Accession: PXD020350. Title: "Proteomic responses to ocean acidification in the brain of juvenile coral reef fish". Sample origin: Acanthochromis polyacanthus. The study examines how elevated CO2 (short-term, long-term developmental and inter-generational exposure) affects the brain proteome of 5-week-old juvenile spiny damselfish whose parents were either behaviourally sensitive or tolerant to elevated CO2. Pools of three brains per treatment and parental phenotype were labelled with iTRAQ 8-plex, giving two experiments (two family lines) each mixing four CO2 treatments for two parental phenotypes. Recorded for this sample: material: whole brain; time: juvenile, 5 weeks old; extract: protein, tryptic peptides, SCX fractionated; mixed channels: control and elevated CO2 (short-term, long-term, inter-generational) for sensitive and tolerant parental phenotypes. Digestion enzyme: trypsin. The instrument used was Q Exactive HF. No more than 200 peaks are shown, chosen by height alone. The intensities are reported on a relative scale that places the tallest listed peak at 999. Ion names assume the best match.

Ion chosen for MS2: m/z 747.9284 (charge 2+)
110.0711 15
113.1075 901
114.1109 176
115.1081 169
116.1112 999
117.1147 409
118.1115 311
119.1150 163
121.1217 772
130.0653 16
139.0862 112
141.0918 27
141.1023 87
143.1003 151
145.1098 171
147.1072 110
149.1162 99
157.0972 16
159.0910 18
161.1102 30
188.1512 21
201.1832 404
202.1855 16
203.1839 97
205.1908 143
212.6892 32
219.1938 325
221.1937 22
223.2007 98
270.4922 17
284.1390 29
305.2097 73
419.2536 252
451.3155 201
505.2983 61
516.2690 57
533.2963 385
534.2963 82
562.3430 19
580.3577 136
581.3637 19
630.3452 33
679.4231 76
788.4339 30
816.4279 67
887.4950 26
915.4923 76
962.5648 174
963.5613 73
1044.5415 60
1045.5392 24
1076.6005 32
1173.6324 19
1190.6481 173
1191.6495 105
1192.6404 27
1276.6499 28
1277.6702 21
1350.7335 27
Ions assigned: 451.32 is y(1), 580.36 is y(2), 679.42 is y(3), 962.56 is y(5), 1076.60 is y(6), 419.25 is b(1), 533.30 is b(2), 630.35 is b(3), 816.43 is b(4), 915.49 is b(5), 1044.54 is b(6), 562.34 is y(2)-H2O, 516.27 is b(2)-NH3, 505.30 is a(2), 788.43 is a(4), 887.50 is a(5), 284.14 is int(PW), 159.09 is W immonium, 305.21 is cleaved tag, 113.11 is reporter ion, 114.11 is reporter ion, 115.11 is reporter ion, 116.11 is reporter ion, 117.11 is reporter ion, 118.11 is reporter ion, 119.12 is reporter ion, 121.12 is reporter ion, 534.30 is b(2)+i, 581.36 is y(2)+i, 963.56 is y(5)+i, 1045.54 is b(6)+i
Putative peptide: [+304.2054]-NNPWVEK[+304.2054]
Match confidence: 0.99
Other candidates: none found
Modifications: an iTRAQ 8-plex tag on the N-terminus and an iTRAQ 8-plex tag on K7
Molecular formula: C54[13C]14H107N17[15N]2O18
Calculated mass: 1493.8452 Da
Explained intensity: 71%
From protein: Guanine nucleotide-binding protein subunit gamma (A0A3Q1F2M9)
Residues: 55-61
Taxon: Acanthochromis polyacanthus
Measured neutral mass: 1493.842 Da